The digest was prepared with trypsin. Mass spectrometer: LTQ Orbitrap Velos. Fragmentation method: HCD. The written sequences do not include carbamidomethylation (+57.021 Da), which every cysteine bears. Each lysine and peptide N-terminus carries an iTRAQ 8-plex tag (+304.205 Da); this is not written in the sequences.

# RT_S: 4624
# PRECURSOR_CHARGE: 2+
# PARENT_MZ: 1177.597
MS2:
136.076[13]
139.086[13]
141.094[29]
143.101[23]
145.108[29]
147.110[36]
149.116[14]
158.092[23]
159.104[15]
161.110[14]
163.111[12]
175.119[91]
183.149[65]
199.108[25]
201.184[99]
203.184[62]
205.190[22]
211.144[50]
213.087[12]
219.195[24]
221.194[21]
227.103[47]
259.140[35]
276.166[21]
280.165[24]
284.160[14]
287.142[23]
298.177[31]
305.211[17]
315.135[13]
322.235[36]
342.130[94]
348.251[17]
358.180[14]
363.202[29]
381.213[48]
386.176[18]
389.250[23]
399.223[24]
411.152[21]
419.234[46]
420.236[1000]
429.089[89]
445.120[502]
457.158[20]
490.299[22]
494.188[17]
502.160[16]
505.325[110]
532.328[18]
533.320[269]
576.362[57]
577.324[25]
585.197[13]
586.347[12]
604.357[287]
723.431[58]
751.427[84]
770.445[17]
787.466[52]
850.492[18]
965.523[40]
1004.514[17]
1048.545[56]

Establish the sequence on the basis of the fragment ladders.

The 2+ precursor at m/z 1177.597 corresponds to a neutral mass of 2353.179 Da.

y series from the C-terminal end, starting value H2O + H+ (19.018):
y1 175.119: +156.101 = R
y2 276.166: +101.047 = T
y3 389.250: +113.084 = L/I
y4 490.299: +101.049 = T
y5 577.324: +87.025 = S
y7 787.466: +210.142 = a gap (could be L/I + P, in either order)
y9 1048.545: +261.079 = a gap (could be C(+57.02) + T, or M(+15.99) + N, in either order)
Whole peptide (MH+) minus the last y ion: 1305.64 = an unresolved gap

b ions read from the N-terminal end; the starting point is a proton (1.007):
b1 420.236: +419.229 = D with the terminal +304.21
b2 533.320: +113.084 = L/I
b3 604.357: +71.037 = A
b4 751.427: +147.070 = F
b5 850.492: +99.065 = V
b6 965.523: +115.031 = D

From b 965.523, y 1048.545 and the neutral mass: 341.13 = an unresolved gap

Together the steps give DLAFVD(341.13 Da)(261.079 Da)(210.142 Da)STLTR, with each open stretch written as its mass. I and L are not distinguished.

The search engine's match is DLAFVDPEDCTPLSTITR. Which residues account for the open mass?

PED accounts for the 341.13 gap (calc. 341.122).
C(+57.02)T accounts for the 261.079 gap (calc. 261.078).
PL accounts for the 210.142 gap (calc. 210.137).
Whole peptide: calculated 2353.178 Da, measured 2353.179.

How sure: firm, 99%
Explained peaks: y1 at 175.119 | y2 at 276.166 | y3 at 389.250 | y4 at 490.299 | y5 at 577.324 | y7 at 787.466 | y9 at 1048.545 | b1 at 420.236 | b2 at 533.320 | b3 at 604.357 | b4 at 751.427 | b5 at 850.492 | b6 at 965.523 | y1-NH3 at 158.092 | y2-NH3 at 259.140 | y7-NH3 at 770.445 | b3-H2O at 586.347 | a2 at 505.325 | a3 at 576.362 | a4 at 723.431 | int. PL-CO at 183.149 | int. TP at 199.108 | int. PL at 211.144 | int. DP at 213.087 | int. PE at 227.103 | int. PLS-H2O at 280.165 | int. PLS at 298.177 | int. DPE at 342.130 | int. TPLS at 399.223 | int. DPED at 457.158 | int. PEDC at 502.160 | intact tag at 305.211